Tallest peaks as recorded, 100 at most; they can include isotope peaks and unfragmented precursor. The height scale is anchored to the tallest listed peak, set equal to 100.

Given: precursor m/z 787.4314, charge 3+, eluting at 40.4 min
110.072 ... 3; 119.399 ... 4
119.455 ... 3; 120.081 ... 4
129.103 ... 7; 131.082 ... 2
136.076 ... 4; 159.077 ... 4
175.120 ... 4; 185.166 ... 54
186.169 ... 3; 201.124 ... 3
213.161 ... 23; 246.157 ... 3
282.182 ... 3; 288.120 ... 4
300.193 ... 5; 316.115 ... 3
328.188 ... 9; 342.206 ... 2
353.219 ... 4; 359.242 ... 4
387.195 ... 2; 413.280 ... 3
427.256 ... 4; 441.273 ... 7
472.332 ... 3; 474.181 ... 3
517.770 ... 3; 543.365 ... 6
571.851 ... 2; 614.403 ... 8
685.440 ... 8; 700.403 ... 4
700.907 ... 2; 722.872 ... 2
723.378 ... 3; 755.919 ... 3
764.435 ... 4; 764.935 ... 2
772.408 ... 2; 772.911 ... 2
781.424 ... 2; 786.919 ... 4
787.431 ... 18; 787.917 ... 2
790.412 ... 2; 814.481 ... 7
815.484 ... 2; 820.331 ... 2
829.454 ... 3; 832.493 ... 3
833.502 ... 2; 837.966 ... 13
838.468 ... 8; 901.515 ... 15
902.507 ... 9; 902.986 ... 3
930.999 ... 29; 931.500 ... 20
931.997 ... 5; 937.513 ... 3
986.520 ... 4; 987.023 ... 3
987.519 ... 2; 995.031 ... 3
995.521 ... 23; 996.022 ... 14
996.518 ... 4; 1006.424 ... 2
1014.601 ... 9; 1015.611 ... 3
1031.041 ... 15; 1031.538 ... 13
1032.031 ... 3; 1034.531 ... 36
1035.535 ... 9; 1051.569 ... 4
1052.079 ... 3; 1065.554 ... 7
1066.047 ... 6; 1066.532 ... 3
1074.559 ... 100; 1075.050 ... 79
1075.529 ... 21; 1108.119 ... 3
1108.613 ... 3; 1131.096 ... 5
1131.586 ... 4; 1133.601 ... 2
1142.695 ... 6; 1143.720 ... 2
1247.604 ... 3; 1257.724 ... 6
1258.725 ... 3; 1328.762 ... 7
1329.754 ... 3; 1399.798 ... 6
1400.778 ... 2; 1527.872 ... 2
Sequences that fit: {"VISAEGEFQAADKLSEAAAIIAR": "probable"}
Mods: none; Error: +14.4 ppm; Explained intensity: 64%; Organism: Nitratidesulfovibrio vulgaris
Fragment assignments:
m/z 175.120: y1
m/z 246.157: y2
m/z 359.242: y3
m/z 472.332: y4
m/z 543.365: y5
m/z 614.403: y6
m/z 685.440: y7
m/z 814.481: y8
m/z 901.515: y9
m/z 1014.601: y10
m/z 1142.695: y11
m/z 571.851: y11^2
m/z 1257.724: y12
m/z 1328.762: y13
m/z 1399.798: y14
m/z 700.403: y14^2
m/z 764.435: y15^2
m/z 837.966: y16^2
m/z 930.999: y18^2
m/z 995.521: y19^2
m/z 1031.041: y20^2
m/z 1074.559: y21^2
m/z 1131.096: y22^2
m/z 213.161: b2
m/z 300.193: b3
m/z 755.919: y15-NH3^2
m/z 829.454: y16-NH3^2
m/z 986.520: y19-H2O^2
m/z 1065.554: y21-H2O^2
m/z 282.182: b3-H2O
m/z 353.219: b4-H2O
m/z 185.166: a2
m/z 781.424: precursor-H2O^3
m/z 131.082: SA-CO internal
m/z 159.077: SA internal
m/z 201.124: IS internal
m/z 288.120: SAE internal
m/z 316.115: EGE internal
m/z 120.081: imm(F)
m/z 186.169: a2 M+1
m/z 700.907: y14^2 M+1
m/z 764.935: y15^2 M+1
m/z 815.484: y8 M+1
m/z 838.468: y16^2 M+1
m/z 931.500: y18^2 M+1
m/z 931.997: y18^2 M+2
m/z 987.023: y19-H2O^2 M+1
m/z 987.519: y19-H2O^2 M+2
m/z 996.022: y19^2 M+1
m/z 996.518: y19^2 M+2
m/z 1015.611: y10 M+1
m/z 1031.538: y20^2 M+1
m/z 1032.031: y20^2 M+2
m/z 1066.047: y21-H2O^2 M+1
m/z 1258.725: y12 M+1
m/z 1329.754: y13 M+1
Looks chimeric with: VLDLVPFGLTSGEAR, 2+, precursor 787.44. Ions: b3 328.188, b4 441.273, y8 790.412, y10 1034.531, y11 1133.601

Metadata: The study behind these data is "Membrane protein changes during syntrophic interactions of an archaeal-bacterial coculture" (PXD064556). The study's record names Nitratidesulfovibrio vulgaris str. Hildenborough and Methanococcus maripaludis S2. Peptides were generated by digestion with trypsin. Spectra from Orbitrap Exploris 480, fragmentation method HCD.